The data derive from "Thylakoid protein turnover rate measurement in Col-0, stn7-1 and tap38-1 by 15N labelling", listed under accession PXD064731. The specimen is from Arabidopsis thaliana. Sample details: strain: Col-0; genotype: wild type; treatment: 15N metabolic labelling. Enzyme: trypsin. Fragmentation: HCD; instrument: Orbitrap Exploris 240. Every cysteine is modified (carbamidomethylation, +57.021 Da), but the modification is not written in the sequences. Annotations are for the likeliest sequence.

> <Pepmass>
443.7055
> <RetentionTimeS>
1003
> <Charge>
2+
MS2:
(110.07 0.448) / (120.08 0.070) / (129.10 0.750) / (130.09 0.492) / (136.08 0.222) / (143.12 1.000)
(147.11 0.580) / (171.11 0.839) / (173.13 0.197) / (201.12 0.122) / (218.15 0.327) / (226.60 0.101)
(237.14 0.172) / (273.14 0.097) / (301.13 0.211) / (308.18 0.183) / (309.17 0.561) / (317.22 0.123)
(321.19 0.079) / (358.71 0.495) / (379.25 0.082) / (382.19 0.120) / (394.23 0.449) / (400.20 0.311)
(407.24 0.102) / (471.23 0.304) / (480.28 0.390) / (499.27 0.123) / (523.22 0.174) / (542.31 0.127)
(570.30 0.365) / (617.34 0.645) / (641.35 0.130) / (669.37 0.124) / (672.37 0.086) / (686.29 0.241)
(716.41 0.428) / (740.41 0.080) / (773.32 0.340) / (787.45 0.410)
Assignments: 129.10 = y1-H2O+; 130.09 = y1-NH3+; 136.08 = Y immonium; 147.11 = y1+; 173.13 = a2+; 201.12 = b2+; 523.22 = y4+; 686.29 = y5+; 773.32 = y6+
Putative peptide: LSYSCEK, probability 98%
Modifications: only the fixed ones
Chemical formula: C37H59N9O14S
Theoretical neutral mass: 885.3902 Da
Share of listed intensity explained: 26%
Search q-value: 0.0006
Observed mass: 885.396 Da
Residues the ladder does not order: S4-E6